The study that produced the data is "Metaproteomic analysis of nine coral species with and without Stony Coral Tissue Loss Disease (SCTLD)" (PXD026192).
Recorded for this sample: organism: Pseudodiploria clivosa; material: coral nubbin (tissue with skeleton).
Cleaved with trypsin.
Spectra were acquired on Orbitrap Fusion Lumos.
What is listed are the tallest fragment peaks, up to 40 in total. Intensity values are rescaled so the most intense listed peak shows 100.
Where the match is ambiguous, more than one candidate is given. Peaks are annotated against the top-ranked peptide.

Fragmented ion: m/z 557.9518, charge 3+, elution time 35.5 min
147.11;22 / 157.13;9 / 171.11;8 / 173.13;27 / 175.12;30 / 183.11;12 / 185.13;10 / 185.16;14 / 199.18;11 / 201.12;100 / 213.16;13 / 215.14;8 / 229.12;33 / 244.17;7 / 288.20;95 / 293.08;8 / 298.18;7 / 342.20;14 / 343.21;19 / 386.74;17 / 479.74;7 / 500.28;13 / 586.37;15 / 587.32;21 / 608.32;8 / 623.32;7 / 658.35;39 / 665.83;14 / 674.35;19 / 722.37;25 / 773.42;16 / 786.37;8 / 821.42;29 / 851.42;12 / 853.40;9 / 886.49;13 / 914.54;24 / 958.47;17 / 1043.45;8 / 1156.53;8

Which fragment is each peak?
175.12 [y1 +R], 288.20 [y2 +I], 500.28 [y4 +PD], 587.32 [y5 +S], 658.35 [y6 +A], 821.42 [y7 +Y], 958.47 [y8 +H], 479.74 [y8++], 608.32 [y10++ +KE], 665.83 [y11++ +D], 722.37 [y12++ +L], 229.12 [b2 +DL], 342.20 [b3 +L], 851.42 [b7], 201.12 [a2]

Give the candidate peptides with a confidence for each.
1. DLLDKEHYASPDIR - 0.99